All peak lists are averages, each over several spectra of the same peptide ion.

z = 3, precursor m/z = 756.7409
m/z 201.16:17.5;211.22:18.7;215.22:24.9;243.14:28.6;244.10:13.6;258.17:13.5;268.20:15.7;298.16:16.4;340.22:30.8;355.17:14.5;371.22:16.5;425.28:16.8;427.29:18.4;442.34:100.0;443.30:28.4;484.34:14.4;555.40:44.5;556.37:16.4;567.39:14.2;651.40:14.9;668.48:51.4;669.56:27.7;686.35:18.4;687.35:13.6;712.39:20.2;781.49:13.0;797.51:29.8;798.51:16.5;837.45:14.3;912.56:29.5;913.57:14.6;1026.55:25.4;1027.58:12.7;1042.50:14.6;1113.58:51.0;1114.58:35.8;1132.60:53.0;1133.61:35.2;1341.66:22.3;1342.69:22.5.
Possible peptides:
1) QELLTTLQN[Deamidated]LSNDELLPVAR (favoured)
2) QELLTTLQNLSN[Deamidated]DELLPVAR (outside chance)
The site of the modification is ambiguous.
Assigned peaks (best match):
- y4, 442.34
- y6, 668.48
- y10, 1113.58
- y5, 555.40
- y10 M+1, 1114.58
- y7, 797.51
- y8, 912.56
- y4 M+1, 443.30
- y6 M+1, 669.56
- y9, 1026.55
- y12 M+1, 1342.69
- y12, 1341.66
- b6, 686.35
- y4-NH3, 425.28
- b3, 371.22
- y7 M+1, 798.51
- y5 M+1, 556.37
- y6-NH3, 651.40
- y8 M+1, 913.57
- b9, 1042.50
- b4, 484.34
- b5-H2O, 567.39
- b2, 258.17
- b7-H2O, 781.49
- y9 M+1, 1027.58

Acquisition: Sample source (organism): Escherichia coli. Spectra were acquired by HCD fragmentation. Fragments were measured at unit resolution, so match them within 0.5 m/z.